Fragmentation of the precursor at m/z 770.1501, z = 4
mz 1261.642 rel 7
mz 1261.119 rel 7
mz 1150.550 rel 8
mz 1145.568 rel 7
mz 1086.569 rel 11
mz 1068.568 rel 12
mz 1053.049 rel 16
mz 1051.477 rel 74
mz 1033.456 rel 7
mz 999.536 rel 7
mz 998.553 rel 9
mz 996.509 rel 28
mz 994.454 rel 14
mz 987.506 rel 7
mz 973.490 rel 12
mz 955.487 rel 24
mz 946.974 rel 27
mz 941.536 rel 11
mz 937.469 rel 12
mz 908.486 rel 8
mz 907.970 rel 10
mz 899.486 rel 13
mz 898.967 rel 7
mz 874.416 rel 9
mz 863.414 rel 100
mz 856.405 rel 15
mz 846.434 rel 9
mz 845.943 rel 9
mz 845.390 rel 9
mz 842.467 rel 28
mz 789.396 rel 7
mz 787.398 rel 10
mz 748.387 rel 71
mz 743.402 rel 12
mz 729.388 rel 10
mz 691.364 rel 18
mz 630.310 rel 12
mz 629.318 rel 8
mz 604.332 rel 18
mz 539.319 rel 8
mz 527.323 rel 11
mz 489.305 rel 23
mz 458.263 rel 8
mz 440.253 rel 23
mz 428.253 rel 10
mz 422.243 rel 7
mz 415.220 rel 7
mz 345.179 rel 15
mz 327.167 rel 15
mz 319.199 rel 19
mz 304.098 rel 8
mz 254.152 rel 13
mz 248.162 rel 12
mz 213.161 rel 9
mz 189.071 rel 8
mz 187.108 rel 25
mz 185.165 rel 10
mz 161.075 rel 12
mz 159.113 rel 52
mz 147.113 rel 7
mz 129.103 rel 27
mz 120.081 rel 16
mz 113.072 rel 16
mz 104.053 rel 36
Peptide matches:
1. SVGTIVDDSVIVSDIKADLVGMDGSDGLATK	almost certain
Molecular formula: C130H221N33O50S | Calculated monoisotopic mass: 3076.5486 Da | Precursor error: +7.4 ppm | Explained intensity: 75% | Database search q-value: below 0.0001 | From protein: Transporter, putative (DVU_0766, Q72E13) | Taxon: Nitratidesulfovibrio vulgaris | Neutral mass: 3076.571 Da
Ions assigned: y1 at 147.113 | y2 at 248.162 | y3 at 319.199 | y5 at 489.305 | y6 at 604.332 | y7 at 691.364 | y8 at 748.387 | y9 at 863.414 | y10 at 994.454 | y11 at 1051.477 | y12 at 1150.550 | y16²⁺ at 789.396 | y17²⁺ at 845.943 | y19²⁺ at 946.974 | y20²⁺ at 996.509 | y21²⁺ at 1053.049 | y25²⁺ at 1261.119 | b2 at 187.108 | b4 at 345.179 | b5 at 458.263 | b9 at 874.416 | b10 at 973.490 | b11 at 1086.569 | b18²⁺ at 907.970 | y1-H2O at 129.103 | y20-H2O²⁺ at 987.506 | b4-H2O at 327.167 | b5-H2O at 440.253 | b6-H2O at 539.319 | b9-H2O at 856.405 | b11-H2O at 1068.568 | b18-H2O²⁺ at 898.967 | a2 at 159.113 | int(GM-CO) at 161.075 | int(IV-CO) at 185.165 | int(GM) at 189.071 | int(IV) at 213.161 | int(GMD) at 304.098 | int(DSVI) at 415.220 | int(DIKA) at 428.253 | imm M at 104.053

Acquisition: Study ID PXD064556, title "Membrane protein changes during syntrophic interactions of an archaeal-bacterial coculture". The study's record names Nitratidesulfovibrio vulgaris str. Hildenborough and Methanococcus maripaludis S2. Recorded for this sample: material: whole cells; medium: CCMA medium, anaerobic, 37 °C; time: stationary phase. Digested with trypsin. Note that the data were acquired on Orbitrap Exploris 480 with HCD fragmentation.